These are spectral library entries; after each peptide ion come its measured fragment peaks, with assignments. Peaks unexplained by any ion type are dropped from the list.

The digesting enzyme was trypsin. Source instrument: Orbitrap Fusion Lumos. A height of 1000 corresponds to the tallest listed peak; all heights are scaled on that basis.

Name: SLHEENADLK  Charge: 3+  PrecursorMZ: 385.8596
[129.10, 755] y1-H2O
[130.09, 451] y1-NH3
[147.11, 845] y1
[173.13, 438] a2
[201.12, 198] b2
[223.15, 81] internal-LH-CO
[239.11, 78] internal-HE-CO
[242.19, 96] y2-H2O
[249.10, 92] internal-HE-H2O
[251.15, 312] internal-LH
[260.20, 1000] y2
[267.11, 314] internal-HE
[320.17, 258] b3-H2O
[338.18, 475] b3
[375.22, 272] y3
[378.14, 147] internal-HEE-H2O
[380.19, 119] internal-LHE
[396.15, 106] internal-HEE
[439.23, 70] a4
[446.26, 214] y4
[449.21, 89] b4-H2O
[467.22, 268] b4
[510.19, 84] internal-HEEN
[578.26, 112] b5-H2O
[596.27, 267] b5
[693.29, 94] b6-NH3
[710.31, 98] b6
[801.36, 78] y7-NH3
[938.42, 136] y8-NH3
[955.45, 120] y8
Assignment confidence: 0.99

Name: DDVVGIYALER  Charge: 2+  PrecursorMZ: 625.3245
[136.08, 100] imm Y
[175.12, 98] y1
[203.07, 46] a2
[231.06, 159] b2
[235.11, 13] internal-YA
[243.14, 16] internal-LE
[287.13, 16] y2-NH3
[302.14, 74] a3
[304.16, 25] y2
[317.18, 15] y5-H2O++
[330.13, 178] b3
[334.18, 27] internal-GIY
[400.22, 27] y3-NH3
[405.21, 28] internal-GIYA
[417.25, 26] y3
[458.22, 18] a5
[471.26, 13] y4-NH3
[486.22, 18] b5
[488.28, 70] y4
[616.32, 17] precursor-H2O++
[633.33, 14] y5-H2O
[634.32, 16] y5-NH3
[651.35, 306] y5
[764.43, 98] y6
[804.43, 16] y7-NH3
[821.45, 1000] y7
[920.52, 524] y8
[1019.58, 28] y9
Assignment confidence: 0.99

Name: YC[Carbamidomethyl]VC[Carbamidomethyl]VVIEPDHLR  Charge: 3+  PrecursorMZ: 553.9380
[175.12, 191] y1
[324.10, 123] b2
[425.26, 222] y3
[637.34, 1000] y5
[748.37, 168] y6-H2O
[766.39, 374] y6
[879.47, 345] y7
[978.54, 370] y8
[1077.60, 137] y9
Assignment confidence: 0.99

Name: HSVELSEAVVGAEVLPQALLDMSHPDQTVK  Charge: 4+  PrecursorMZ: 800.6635
[201.09, 50] internal-EA
[201.12, 34] internal-LS
[225.10, 34] b2
[226.12, 117] internal-PQ
[228.13, 46] internal-VGA
[229.12, 43] internal-VE
[258.11, 103] internal-GAE
[297.16, 155] internal-PQA
[300.16, 50] internal-EAV
[329.18, 45] internal-QTV
[357.18, 152] internal-VGAE
[391.69, 33] b7++
[410.24, 137] internal-LPQA
[453.21, 76] b4
[475.29, 43] y4
[523.32, 38] internal-PQALL
[566.29, 134] b5
[590.31, 37] y5
[635.32, 107] b6-H2O
[638.35, 41] internal-PQALLD
[653.33, 73] b6
[687.37, 357] y6
[764.36, 196] b7-H2O
[782.37, 399] b7
[824.43, 72] y7
[825.41, 109] a8
[835.39, 113] b8-H2O
[853.41, 931] b8
[896.97, 94] y16++
[911.46, 107] y8
[934.46, 84] b9-H2O
[952.47, 638] b9
[1042.50, 158] y9
[1051.55, 198] b10
[1270.61, 262] y11
[1308.64, 47] b13
[1383.69, 172] y12
[1454.73, 329] y13
[1679.84, 1000] y15
Assignment confidence: 0.99

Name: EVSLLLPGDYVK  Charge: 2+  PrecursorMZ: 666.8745
[129.10, 56] y1-H2O
[136.08, 86] imm Y
[147.11, 67] y1
[199.18, 37] internal-LL-CO
[201.12, 431] a2
[211.11, 55] b2-H2O
[227.18, 35] internal-LL
[229.12, 95] b2
[270.11, 143] internal-PGD
[298.14, 181] b3-H2O
[314.21, 94] internal-SLL
[316.15, 64] b3
[409.24, 63] y3
[411.22, 161] b4-H2O
[429.23, 39] b4
[433.17, 247] internal-PGDY
[532.24, 179] internal-PGDYV
[581.30, 46] y5
[660.34, 38] y6-H2O
[678.35, 1000] y6
[773.42, 56] y7-H2O
[791.43, 399] y7
[904.51, 217] y8
[1017.58, 70] y9
[1104.63, 197] y10
Assignment confidence: 0.99

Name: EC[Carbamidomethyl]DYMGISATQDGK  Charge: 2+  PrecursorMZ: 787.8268
[136.08, 291] imm Y
[147.11, 125] y1
[204.13, 193] y2
[212.10, 71] internal-TQ-H2O
[230.11, 87] internal-TQ
[244.09, 86] internal-QD
[272.07, 316] b2-H2O
[276.06, 82] internal-C[Carbamidomethyl]D
[290.08, 134] b2
[319.16, 220] y3
[327.13, 160] internal-TQD-H2O
[345.14, 159] internal-TQD
[387.10, 1000] b3-H2O
[405.11, 203] b3
[429.21, 128] y4-H2O
[430.19, 185] y4-NH3
[439.13, 72] internal-C[Carbamidomethyl]DY
[447.22, 169] y4
[548.27, 427] y5
[550.16, 217] b4-H2O
[619.30, 271] y6
[706.33, 929] y7
[819.41, 154] y8
[858.44, 115] y9-H2O
[876.44, 961] y9
[1007.48, 382] y10
[1170.55, 89] y11
Assignment confidence: 0.99